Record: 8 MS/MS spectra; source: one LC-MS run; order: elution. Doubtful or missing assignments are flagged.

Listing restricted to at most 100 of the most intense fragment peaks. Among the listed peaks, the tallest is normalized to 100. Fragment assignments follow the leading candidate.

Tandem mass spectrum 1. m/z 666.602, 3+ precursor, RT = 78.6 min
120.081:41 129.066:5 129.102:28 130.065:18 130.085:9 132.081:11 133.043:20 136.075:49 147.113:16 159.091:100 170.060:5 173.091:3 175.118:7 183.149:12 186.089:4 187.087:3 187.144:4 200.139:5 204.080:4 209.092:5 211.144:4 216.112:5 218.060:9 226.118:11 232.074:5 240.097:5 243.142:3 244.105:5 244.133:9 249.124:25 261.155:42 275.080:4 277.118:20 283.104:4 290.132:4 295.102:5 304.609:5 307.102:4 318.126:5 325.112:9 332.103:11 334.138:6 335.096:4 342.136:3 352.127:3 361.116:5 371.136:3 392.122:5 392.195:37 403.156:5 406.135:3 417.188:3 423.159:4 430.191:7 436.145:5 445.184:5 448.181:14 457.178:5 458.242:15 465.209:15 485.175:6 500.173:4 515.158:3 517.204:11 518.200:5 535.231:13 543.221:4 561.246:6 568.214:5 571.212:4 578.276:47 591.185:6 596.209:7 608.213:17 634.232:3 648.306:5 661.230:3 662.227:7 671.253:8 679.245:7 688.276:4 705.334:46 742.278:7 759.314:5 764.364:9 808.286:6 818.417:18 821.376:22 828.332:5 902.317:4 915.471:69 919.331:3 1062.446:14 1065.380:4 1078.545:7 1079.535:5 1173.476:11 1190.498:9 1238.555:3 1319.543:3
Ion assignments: y(1) +K (147.113), y(2) +N (261.155), y(3) +M (392.195), y(4) +W (578.276), y(6) +GW (821.376), y(9) +D[Dehydrated]GS (1062.446), y(10) +Q (1190.498), y(11) +E (1319.543), b(2) +FE (277.118), b(3) +G (334.138), b(4) +N (448.181), b(5) +C[Carbamidomethyl] (608.213), b(6) +A (679.245), b(7) +E (808.286), y(1)-18 (129.102), y(1)-17 (130.085), y(2)-18 (243.142), y(4)-17 (561.246), y(10)-17 (1173.476), b(5)-17 (591.185), b(6)-17 (662.227), b(8)-17 (919.331), a(2) (249.124), internal-C[Carbamidomethyl]A-28 (204.080), internal-GW-28 (216.112), internal-C[Carbamidomethyl]A (232.074), internal-GW (244.105), internal-NC[Carbamidomethyl] (275.080), internal-QD[Dehydrated]G (283.104), internal-WM-28 (290.132), internal-WM (318.126), internal-GNC[Carbamidomethyl] (332.103), internal-C[Carbamidomethyl]AE (361.116), F immonium (120.081), C(cam) immonium (133.043), W immonium (159.091)
Best match: FEGNC[Carbamidomethyl]AEQD[Dehydrated]GSGWWMNK [50%]; or FEGNC[Carbamidomethyl]AEQDGS[Dehydrated]GWWMNK [40%]
The fragments leave the site open.
Source protein: Fibrinogen gamma chain (FGG, P02679) | Protein's organism: Homo sapiens

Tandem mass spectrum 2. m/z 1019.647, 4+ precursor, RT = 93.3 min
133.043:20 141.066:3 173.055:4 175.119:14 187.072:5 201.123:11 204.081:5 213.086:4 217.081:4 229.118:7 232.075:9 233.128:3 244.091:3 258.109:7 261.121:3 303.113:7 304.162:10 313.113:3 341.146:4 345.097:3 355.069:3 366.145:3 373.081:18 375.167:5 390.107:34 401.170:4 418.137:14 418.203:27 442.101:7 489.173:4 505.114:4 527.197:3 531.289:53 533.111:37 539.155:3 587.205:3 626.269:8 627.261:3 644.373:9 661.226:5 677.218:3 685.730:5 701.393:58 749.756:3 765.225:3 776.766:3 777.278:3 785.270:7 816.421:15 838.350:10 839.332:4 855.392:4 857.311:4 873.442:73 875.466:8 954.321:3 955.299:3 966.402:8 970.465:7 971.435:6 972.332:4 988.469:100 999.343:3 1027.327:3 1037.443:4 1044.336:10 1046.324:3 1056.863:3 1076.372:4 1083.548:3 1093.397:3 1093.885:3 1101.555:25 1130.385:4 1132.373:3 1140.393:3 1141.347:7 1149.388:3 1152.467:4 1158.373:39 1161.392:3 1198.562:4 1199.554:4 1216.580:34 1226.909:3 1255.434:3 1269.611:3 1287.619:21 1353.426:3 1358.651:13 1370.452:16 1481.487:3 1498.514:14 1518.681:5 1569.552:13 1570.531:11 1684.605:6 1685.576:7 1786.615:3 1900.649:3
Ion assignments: y(1) +R (175.119), y(2) +E (304.162), y(3) +N (418.203), y(4) +L (531.289), y(5) +I (644.373), y(6) +G (701.393), y(7) +D (816.421), y(8) +G (873.442), y(9) +D (988.469), y(10) +I (1101.555), y(11) +D (1216.580), y(12) +A (1287.619), y(13) +A (1358.651), y(14) +C[Carbamidomethyl] (1518.681), b(3) +C[Carbamidomethyl]DN[Ammonia-loss] (373.081), b(4) +C[Carbamidomethyl] (533.111), b(8) (1044.336), b(9) +N (1158.373), b(10) +P (1255.434), b(11) +D (1370.452), b(11)^2 (685.730), b(12) +Q (1498.514), b(12)^2 (749.756), b(13) +A (1569.552), b(13)^2 (785.270), b(16) +DTD (1900.649), y(9)-18 (970.465), y(9)-17 (971.435), y(10)-18 (1083.548), y(11)-18 (1198.562), y(11)-17 (1199.554), y(12)-18 (1269.611), b(3)-18 (355.069), b(9)-17 (1141.347), b(11)-17 (1353.426), b(11)-17^2 (677.218), b(12)-17 (1481.487), b(13)-17^2 (776.766), b(17)-17^2 (999.343), b(20)-17^2 (1149.388), a(1) (133.043), a(4) (505.114), a(9) (1130.385), internal-GD (173.055), internal-AD (187.072), internal-DI-28 (201.123), internal-AC[Carbamidomethyl]-28 (204.081), internal-PD (213.086), internal-DT (217.081), internal-DI (229.118), internal-AC[Carbamidomethyl] (232.075), internal-DQ (244.091), internal-AAD (258.109), internal-AC[Carbamidomethyl]A (303.113), internal-PDQ (341.146), internal-PYN (375.167), internal-DAC[Carbamidomethyl]A (418.137), internal-PYNHN (626.269)
Best match: C[Carbamidomethyl]DN[Ammonia-loss]C[Carbamidomethyl]PYNHNPDQADTDNNGEGDAC[Carbamidomethyl]AADIDGDGILNER [65%]; or C[Carbamidomethyl]DNC[Carbamidomethyl]PYN[Ammonia-loss]HNPDQADTDNNGEGDAC[Carbamidomethyl]AADIDGDGILNER [5%]
The fragments leave the site open.

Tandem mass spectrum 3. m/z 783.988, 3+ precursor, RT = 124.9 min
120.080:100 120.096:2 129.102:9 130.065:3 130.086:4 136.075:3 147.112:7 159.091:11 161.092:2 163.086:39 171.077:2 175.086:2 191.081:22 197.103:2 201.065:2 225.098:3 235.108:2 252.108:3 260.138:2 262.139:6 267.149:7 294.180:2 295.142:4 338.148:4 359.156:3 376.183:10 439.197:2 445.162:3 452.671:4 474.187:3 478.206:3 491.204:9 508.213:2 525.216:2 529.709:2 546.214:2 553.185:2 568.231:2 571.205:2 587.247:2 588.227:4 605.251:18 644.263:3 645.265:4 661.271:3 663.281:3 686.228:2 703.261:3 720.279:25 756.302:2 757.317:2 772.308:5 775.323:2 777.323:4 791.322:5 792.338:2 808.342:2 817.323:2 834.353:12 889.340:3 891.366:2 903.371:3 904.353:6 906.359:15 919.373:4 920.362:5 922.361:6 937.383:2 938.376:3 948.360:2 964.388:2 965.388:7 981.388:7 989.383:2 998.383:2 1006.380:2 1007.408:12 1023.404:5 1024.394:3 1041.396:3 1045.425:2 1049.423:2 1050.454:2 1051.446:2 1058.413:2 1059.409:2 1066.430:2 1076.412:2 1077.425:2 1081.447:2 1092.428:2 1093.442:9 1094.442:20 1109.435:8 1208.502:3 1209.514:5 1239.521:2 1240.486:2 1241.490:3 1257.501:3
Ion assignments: y(1) +K (147.112), y(2) +D (262.139), y(3) +N (376.183), y(4) +D (491.204), y(5) +N (605.251), y(6) +D (720.279), y(7) +W (906.359), y(8) +T (1007.408), y(9) +S (1094.442), y(10) +F (1241.490), b(1) +[Carbamyl]-F (191.081), b(2) +F (338.148), b(3) +T (439.197), b(5) +SH (663.281), b(6) +N (777.323), b(7) +G (834.353), b(8) +M[Oxidation] (981.388), b(9) +Q (1109.435), y(1)-18 (129.102), y(1)-17 (130.086), y(3)-17 (359.156), y(4)-17 (474.187), y(5)-18 (587.247), y(5)-17 (588.227), y(6)-17 (703.261), y(7)-17 (889.340), y(8)-18 (989.383), y(9)-18 (1076.412), y(15)-17^2 (904.353), y(17)-17^2 (998.383), b(4)-18 (508.213), b(7)-17 (817.323), b(9)-17 (1092.428), b(9)-18^2 (546.214), a(1) (163.086), a(9) (1081.447), internal-SH-28 (197.103), internal-SH (225.098), internal-FS (235.108), internal-HN (252.108), F immonium (120.080), W immonium (159.091), y(9)-18 iso1 (1077.425)
Best match: [Carbamyl]-FFTSHNGM[Oxidation]QFSTWDNDNDK [90%]
Modifications: carbamylation on the N-terminus and oxidation on M8 | Formula: C101H136N28O36S | Matched intensity: 70% | Source protein: Fibrinogen gamma chain (FGG, P02679) | Protein's organism: Homo sapiens | Order not fixed by the main ion series: S4-H5

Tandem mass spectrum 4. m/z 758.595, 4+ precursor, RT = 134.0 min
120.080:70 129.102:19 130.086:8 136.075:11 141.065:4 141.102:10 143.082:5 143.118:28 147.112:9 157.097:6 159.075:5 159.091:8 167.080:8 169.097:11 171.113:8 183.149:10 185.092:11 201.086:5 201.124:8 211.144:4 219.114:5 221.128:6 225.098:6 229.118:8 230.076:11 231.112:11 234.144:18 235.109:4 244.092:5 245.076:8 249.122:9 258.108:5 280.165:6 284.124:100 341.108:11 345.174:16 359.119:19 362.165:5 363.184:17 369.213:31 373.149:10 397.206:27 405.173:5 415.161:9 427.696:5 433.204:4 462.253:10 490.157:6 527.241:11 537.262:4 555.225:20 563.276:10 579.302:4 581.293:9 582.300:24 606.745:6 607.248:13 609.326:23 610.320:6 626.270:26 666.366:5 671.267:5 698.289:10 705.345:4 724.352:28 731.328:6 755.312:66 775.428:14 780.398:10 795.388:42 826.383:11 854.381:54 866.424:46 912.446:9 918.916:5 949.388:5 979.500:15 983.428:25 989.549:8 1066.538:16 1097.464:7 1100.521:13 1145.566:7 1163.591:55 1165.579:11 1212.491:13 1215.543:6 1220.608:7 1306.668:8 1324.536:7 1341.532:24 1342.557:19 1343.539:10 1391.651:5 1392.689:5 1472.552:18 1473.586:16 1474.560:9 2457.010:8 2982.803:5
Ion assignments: y(1) +K (147.112), y(2) +S (234.144), y(3) +E (363.184), y(4) +V (462.253), y(5) +F (609.326), y(6) +D (724.352), y(7) +A (795.388), y(8) +A (866.424), y(9) +L (979.500), y(10) +S (1066.538), y(11) +P (1163.591), y(11)^2 (582.300), y(15)^2 (780.398), b(5) (626.270), b(6) +E (755.312), b(7) +V (854.381), b(7)^2 (427.696), b(8) +E (983.428), b(9) +N (1097.464), b(10) +D (1212.491), b(10)^2 (606.745), b(11) +E (1341.532), b(11)^2 (671.267), y(1)-18 (129.102), y(1)-17 (130.086), y(3)-18 (345.174), a(7) (826.383), internal-PA-28 (141.102), internal-AA (143.082), internal-PS-28 (157.097), internal-PS-18 (167.080), internal-PA (169.097), internal-LP-28 (183.149), internal-PS (185.092), internal-AE (201.086), internal-SL (201.124), internal-LP (211.144), internal-EV (229.118), internal-ND (230.076), internal-EN (244.092), internal-DE (245.076), internal-AAD (258.108), internal-PAD (284.124), internal-END-18 (341.108), internal-END (359.119), internal-PSLA (369.213), internal-PADL (397.206), internal-AADF (405.173), internal-MPAD (415.161), internal-ADFV (433.204), internal-NDEM (490.157), internal-PADLPS (581.293), F immonium (120.080)
Best match: SH[Carbamidomethyl]C[Carbamidomethyl]IAEVENDEMPADLPSLAADFVESK [40%]; or [Carbamidomethyl]-SHC[Carbamidomethyl]IAEVENDEMPADLPSLAADFVESK [15%]
The fragments leave the site open.

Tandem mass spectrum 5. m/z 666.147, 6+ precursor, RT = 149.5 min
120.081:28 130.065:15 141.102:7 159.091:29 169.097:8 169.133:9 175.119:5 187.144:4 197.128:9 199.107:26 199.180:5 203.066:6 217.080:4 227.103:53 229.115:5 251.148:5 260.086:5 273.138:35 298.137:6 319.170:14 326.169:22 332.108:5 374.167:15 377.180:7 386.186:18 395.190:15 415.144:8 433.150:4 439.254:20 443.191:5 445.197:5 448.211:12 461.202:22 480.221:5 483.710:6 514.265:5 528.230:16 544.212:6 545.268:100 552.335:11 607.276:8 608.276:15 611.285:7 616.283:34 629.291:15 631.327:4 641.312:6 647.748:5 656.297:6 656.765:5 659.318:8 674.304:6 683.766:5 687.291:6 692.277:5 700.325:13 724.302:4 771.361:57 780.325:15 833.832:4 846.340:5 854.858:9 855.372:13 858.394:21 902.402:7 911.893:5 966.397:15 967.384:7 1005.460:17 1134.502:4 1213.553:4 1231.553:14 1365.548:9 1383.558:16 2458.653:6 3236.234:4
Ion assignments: y(1) +R (175.119), y(3) +SG (319.170), y(4) +E (448.211), y(5) +P (545.268), y(5)^2 (273.138), y(6) +E (674.304), y(7) +P (771.361), y(7)^2 (386.186), y(8) +S (858.394), y(9) +F (1005.460), y(10) +E (1134.502), y(11) +P (1231.553), y(11)^2 (616.283), y(13)^2 +PA (700.325), b(2) +LH (251.148), b(4) +DN (480.221), b(5) +Q (608.276), b(7) +N[Deamidated]G (780.325), b(8) +W (966.397), b(8)^2 (483.710), b(12)^2 (656.765), b(13) +A (1383.558), b(13)^2 (692.277), b(16)^2 +PVE (854.858), y(6)-18 (656.297), y(7)-18^2 (377.180), y(11)-18 (1213.553), y(11)-18^2 (607.276), b(12)-18^2 (647.748), b(13)-18 (1365.548), b(13)-17^2 (683.766), b(16)-17^2 (846.340), b(17)-18^2 (902.402), internal-AP-28 (141.102), internal-AP (169.097), internal-PV-28 (169.133), internal-PV (197.128), internal-PE-28 (199.107), internal-DS (203.066), internal-ES (217.080), internal-PE (227.103), internal-VE (229.115), internal-SGD (260.086), internal-APE (298.137), internal-PVE (326.169), internal-SDE (332.108), internal-PEF (374.167), internal-PAPE (395.190), internal-PVEL (439.254), internal-PEFS (461.202), internal-PVELI (552.335), internal-PAPEFS (629.291), F immonium (120.081), W immonium (159.091)
Best match: LHDNQN[Deamidated]GWSGDSAPVELILSDETLPAPEFSPEPESGR [95%]
Modifications: deamidation on N6 | Formula: C173H259N45O64 | Matched intensity: 85% | Source protein: Alpha-1B-glycoprotein (A1BG, P04217) | Protein's organism: Homo sapiens | Order not fixed by the main ion series: L1-H2, D3-N4, N6-G7, S9-S12, P14-E16, L17-L24, P25-A26, S35-G36

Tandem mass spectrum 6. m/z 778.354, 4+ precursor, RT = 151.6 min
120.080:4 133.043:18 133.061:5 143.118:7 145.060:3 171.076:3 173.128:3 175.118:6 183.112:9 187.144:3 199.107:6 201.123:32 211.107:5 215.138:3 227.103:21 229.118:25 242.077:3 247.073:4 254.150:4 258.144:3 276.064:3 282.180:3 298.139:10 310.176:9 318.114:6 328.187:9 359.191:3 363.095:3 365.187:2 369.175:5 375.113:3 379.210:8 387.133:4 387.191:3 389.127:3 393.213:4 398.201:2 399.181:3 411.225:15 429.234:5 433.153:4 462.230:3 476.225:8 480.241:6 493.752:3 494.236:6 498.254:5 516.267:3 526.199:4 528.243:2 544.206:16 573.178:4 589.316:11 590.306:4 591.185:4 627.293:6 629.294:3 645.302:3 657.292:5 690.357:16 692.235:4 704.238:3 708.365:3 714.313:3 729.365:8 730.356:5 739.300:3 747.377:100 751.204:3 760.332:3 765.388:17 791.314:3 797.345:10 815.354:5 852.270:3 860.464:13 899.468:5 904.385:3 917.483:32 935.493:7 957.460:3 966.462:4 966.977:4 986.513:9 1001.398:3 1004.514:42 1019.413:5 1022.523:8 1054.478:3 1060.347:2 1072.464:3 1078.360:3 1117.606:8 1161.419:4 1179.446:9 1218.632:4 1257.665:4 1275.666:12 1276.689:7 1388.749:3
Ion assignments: nothing assigned
Best match: unassigned

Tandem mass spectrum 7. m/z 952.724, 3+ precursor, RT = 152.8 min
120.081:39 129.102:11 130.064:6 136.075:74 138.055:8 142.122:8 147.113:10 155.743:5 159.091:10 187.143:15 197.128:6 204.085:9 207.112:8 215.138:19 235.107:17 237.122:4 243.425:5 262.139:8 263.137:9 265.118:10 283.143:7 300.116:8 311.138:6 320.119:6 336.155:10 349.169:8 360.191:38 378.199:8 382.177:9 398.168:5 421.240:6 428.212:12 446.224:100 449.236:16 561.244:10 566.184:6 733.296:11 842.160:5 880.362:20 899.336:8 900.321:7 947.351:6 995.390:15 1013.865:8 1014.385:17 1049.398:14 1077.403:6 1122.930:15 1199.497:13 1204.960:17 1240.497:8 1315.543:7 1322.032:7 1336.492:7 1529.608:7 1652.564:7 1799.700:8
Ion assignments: y(1) +K (147.113), y(2) +D (262.139), y(3) +S (349.169), y(4) +P (446.224), y(5) +D (561.244), y(7) +GD (733.296), y(8) +F (880.362), y(9) +D (995.390), y(11) +GF (1199.497), y(12) +D[Cation:Na] (1336.492), y(17)^2 (899.336), y(20)^2 +GGD (1013.865), y(21)^2 +A (1049.398), y(22)^2 +F (1122.930), b(2) +LT (215.138), b(3) +Y (378.199), b(4) +A (449.236), y(1)-18 (129.102), y(4)-18 (428.212), y(15)-17 (1652.564), b(2)-18 (197.128), b(3)-18 (360.191), a(2) (187.143), a(4) (421.240), internal-YA-28 (207.112), internal-YA (235.107), internal-TY-28 (237.122), internal-TY (265.118), internal-YF-28 (283.143), internal-DPS (300.116), internal-YF (311.138), internal-TYA (336.155), internal-AYF (382.177), internal-YAY (398.168), F immonium (120.081), Y immonium (136.075)
Best match: LTYAYFAGGDAGDAFDGFDFGDDPSDK, carrying a sodium ion in place of a proton (+21.982 Da) at an undetermined site [90%]
Source protein: Fibrinogen gamma chain (FGG, P02679) | Protein's organism: Homo sapiens

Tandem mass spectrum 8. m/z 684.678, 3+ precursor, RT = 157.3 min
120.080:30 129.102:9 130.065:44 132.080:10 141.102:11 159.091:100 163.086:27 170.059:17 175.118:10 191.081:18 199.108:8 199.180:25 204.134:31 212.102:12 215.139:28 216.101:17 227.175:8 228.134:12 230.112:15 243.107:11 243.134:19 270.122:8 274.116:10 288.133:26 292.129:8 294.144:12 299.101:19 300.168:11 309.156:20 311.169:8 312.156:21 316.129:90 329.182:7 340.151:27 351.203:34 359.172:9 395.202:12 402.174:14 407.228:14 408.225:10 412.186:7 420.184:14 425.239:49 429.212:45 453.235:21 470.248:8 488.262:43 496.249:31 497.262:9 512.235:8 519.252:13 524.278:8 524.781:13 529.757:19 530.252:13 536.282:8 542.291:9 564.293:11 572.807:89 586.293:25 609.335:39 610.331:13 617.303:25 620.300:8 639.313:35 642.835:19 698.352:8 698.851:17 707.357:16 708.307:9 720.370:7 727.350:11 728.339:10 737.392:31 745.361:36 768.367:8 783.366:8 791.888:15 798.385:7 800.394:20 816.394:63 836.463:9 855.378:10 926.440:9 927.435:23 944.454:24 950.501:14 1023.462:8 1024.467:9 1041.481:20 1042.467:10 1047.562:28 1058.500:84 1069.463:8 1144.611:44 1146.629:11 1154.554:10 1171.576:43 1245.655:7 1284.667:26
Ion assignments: y(2) +GK (204.134), y(3) +F (351.203), y(4) +H (488.262), y(5) +E (617.303), y(5)^2 (309.156), y(6) +Q (745.361), y(7) +A (816.394), y(8) +Q (944.454), y(9) +N (1058.500), y(9)^2 (529.757), y(10) +L (1171.576), y(10)^2 (586.293), y(11) +L (1284.667), y(11)^2 (642.835), y(12)^2 +E (707.357), y(13)^2 +W (800.394), b(3) +[Glu->pyro-Glu]-EDL (340.151), b(4) +I (453.235), b(5) +W (639.313), b(6) +E (768.367), y(1)-18 (129.102), y(4)-18 (470.248), y(6)-18 (727.350), y(6)-17 (728.339), y(7)-18 (798.385), y(8)-18 (926.440), y(8)-17 (927.435), y(9)-17 (1041.481), y(10)-17 (1154.554), y(12)-18^2 (698.352), y(12)-17^2 (698.851), y(13)-17^2 (791.888), a(3) (312.156), a(4) (425.239), internal-LI-28 (199.180), internal-EL-28 (215.139), internal-LI (227.175), internal-LN (228.134), internal-NQ (243.107), internal-EL (243.134), internal-WE-28 (288.133), internal-IW (300.168), internal-WE (316.129), internal-IWE (429.212), F immonium (120.080), W immonium (159.091)
Best match: [Glu->pyro-Glu]-EDLIWELLNQAQEHFGK [75%]

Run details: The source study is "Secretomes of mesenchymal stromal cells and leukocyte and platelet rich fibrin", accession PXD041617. The analysed material came from Homo sapiens. Conditions of this sample: material: L-PRF conditioned medium; extract: conditioned medium, 3 kDa ultrafiltration. The proteins had been digested by trypsin. Mass spectrometer LTQ Orbitrap Elite, fragmentation HCD.